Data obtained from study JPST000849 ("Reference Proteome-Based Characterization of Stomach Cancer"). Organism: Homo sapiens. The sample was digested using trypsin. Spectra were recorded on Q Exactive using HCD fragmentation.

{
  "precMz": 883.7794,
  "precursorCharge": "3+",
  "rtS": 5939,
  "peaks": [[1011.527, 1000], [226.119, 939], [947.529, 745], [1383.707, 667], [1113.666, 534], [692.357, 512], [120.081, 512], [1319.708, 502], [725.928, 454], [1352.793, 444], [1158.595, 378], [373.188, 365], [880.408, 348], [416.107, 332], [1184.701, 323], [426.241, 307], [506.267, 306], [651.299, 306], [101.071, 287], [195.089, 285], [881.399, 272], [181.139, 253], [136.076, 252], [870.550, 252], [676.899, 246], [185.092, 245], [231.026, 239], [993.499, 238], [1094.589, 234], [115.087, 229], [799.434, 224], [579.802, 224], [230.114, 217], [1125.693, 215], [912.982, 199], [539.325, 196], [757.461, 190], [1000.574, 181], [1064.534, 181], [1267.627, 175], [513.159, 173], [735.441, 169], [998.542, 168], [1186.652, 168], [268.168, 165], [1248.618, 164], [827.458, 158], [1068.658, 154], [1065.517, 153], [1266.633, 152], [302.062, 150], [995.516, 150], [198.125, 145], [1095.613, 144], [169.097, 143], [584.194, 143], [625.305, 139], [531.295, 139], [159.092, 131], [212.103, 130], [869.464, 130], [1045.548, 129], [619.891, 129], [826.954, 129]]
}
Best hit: GHNGWVTQIATTPQFPDM(ox)ILSASR(+6), near certain
Elemental formula: C110[13C]6H179N33O36S; Backbone bonds with an ion: 12 of 23; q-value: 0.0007; Protein: Small ribosomal subunit protein RACK1 (RACK1, P63244); Position in protein: 13-36
Peak assignments: 101.07 is imm Q; 120.08 is imm F; 159.09 is imm W; 181.14 is y1; 195.09 is b2; 268.17 is y2; 373.19 is PQF internal; 426.24 is y4; 506.27 is y9^2; 539.33 is y5; 579.80 is y10^2; 625.31 is b12-NH3^2; 651.30 is b6; 692.36 is y12^2; 880.41 is b8; 947.53 is y9-CH4SO; 993.50 is b9; 1011.53 is y9; 1064.53 is b10; 1158.60 is y10; 1248.62 is b12-H2O; 1266.63 is b12; 1267.63 is b12 isotope; 1319.71 is y12-CH4SO; 1383.71 is y12